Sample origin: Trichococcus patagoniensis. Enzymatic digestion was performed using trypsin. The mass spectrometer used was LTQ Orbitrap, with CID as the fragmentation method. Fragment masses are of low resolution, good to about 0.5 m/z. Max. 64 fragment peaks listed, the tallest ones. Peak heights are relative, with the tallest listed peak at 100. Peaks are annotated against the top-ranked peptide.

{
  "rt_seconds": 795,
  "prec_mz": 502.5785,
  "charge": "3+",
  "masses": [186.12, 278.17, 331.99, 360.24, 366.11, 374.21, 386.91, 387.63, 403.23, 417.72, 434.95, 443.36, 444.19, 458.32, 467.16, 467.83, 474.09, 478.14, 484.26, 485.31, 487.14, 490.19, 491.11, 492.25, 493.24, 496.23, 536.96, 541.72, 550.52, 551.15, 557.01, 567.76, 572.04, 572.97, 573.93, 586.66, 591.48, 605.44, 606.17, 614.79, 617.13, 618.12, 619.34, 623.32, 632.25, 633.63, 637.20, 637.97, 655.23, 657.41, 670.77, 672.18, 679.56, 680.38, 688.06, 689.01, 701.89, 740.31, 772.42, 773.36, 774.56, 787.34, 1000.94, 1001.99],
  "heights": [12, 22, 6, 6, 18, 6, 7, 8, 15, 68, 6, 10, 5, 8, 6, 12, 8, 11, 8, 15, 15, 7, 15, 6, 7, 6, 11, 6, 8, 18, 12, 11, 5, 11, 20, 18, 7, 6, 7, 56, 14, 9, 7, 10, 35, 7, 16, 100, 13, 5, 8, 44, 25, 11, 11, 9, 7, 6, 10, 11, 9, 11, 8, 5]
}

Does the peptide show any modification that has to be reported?
Negative.

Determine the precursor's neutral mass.
With 1.00728 as the proton mass, (m/z − 1.00728) × 3 = 1504.714 Da.

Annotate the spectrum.
278.17 = y2 | 360.24 = y6++ | 417.72 = y7++ | 478.14 = y4 | 550.52 = b10++ | 557.01 = b5 | 567.76 = y10++ | 614.79 = b11++ | 623.32 = y11-H2O++ | 632.25 = y11++ | 672.18 = b6 | 787.34 = b7

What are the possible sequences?
NKENADDKIAEMK
Probability: 0.99

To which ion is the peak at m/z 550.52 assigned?
m/z 550.52 is due to b10++, that is, the first 10 residues (NKENADDKIA), charge 2+.